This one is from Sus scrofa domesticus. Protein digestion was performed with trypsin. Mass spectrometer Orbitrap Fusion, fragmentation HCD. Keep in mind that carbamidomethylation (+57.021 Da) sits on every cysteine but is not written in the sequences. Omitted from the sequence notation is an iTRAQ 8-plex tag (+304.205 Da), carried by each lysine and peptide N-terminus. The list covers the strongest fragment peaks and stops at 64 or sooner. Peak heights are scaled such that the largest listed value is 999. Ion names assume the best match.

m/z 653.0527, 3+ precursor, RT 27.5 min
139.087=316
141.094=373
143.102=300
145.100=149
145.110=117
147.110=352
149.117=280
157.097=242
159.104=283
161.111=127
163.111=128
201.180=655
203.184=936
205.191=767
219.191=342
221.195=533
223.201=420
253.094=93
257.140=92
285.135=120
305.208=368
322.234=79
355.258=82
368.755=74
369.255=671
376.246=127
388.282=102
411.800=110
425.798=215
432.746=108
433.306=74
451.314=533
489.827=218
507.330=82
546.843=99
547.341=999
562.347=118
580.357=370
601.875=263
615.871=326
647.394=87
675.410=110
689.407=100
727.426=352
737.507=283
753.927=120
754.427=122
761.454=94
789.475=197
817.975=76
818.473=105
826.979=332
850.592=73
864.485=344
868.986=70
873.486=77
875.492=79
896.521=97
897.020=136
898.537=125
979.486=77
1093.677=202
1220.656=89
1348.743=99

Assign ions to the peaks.
369.255 b1^2; 425.798 b2^2; 432.746 y4^2; 433.306 y1-H2O; 451.314 y1; 489.827 b3^2; 547.341 b4^2; 562.347 y2-H2O; 580.357 y2; 615.871 b5^2; 689.407 b6^2; 727.426 y3; 737.507 b1; 753.927 b7^2; 754.427 b7^2 isotope; 850.592 b2; 864.485 y4; 1093.677 b4; 1220.656 y7

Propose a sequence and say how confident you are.
1. KIQDHFEK | 99%

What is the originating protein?
Glycogen debranching enzyme (A0A8D2C351), residues 1339 to 1346 (other genes whose proteins hold it: 37).